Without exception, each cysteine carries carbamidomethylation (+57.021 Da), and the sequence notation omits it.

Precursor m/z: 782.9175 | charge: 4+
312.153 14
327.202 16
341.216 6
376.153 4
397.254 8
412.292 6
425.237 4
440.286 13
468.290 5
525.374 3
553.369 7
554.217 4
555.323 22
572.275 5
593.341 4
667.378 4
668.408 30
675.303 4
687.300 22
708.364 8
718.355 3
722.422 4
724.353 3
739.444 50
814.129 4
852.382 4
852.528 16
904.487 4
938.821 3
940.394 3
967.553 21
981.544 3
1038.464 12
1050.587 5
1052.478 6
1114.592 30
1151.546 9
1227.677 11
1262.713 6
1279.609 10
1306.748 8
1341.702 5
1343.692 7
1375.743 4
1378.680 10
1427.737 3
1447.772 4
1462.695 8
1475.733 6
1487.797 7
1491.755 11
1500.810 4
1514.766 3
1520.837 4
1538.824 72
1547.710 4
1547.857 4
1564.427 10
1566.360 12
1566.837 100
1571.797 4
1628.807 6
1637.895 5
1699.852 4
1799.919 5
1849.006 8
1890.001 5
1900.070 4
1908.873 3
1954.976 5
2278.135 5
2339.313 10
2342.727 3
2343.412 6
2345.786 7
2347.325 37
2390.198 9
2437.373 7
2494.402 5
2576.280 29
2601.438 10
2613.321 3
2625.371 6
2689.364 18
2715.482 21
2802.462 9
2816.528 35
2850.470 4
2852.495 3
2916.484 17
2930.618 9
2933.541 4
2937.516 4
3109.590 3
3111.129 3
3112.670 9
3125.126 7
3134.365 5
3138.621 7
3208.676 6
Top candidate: VLNLLWNLAHSDDVPVDIM[Oxidation]DLALSAHIK
Match probability: 0.99
Lower-ranked matches: none
Modifications: oxidation on M19
Theoretical neutral mass: 3127.6376 Da
Precursor mass error: +1.0 ppm
Cleavages seen: 17 of 27
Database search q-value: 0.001
Peak assignments: 1538.82 (y14), 739.44 (b6), 1114.59 (y10), 668.41 (y6), 2576.28 (y23), 687.30 (internal PVDIM[Oxidation]D), 555.32 (y5), 967.55 (y9), 2689.36 (y24), 2916.48 (y26), 852.53 (y8), 327.20 (b3), 312.15 (internal DVP), 440.29 (b4), 1491.76 (b13), 1227.68 (y11), 2802.46 (y25), 2390.20 (b21), 397.25 (y3), 553.37 (b5), 2625.37 (y24-CH4SO), 412.29 (a4), 341.22 (internal LNL), 1637.90 (y15), 572.28 (internal PVDIM[Oxidation]), 468.29 (y4), 1954.98 (y18), 1050.59 (y10-CH4SO), 425.24 (internal PVDI), 722.42 (b6-NH3), 376.15 (internal DIM[Oxidation]), 2852.50 (y26-CH4SO), 525.37 (a5)

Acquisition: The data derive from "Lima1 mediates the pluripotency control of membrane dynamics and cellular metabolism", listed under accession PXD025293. Origin (species): Mus musculus. Recorded for this sample: treatment: proximity-dependent biotinylation of Lima1 interactors; extract: anti-biotin antibody enrichment of biotinylated peptides. The enzyme used for digestion was trypsin. Acquisition instrument: timsTOF Pro. The software merged each recognised isotope cluster into one peak at charge 1.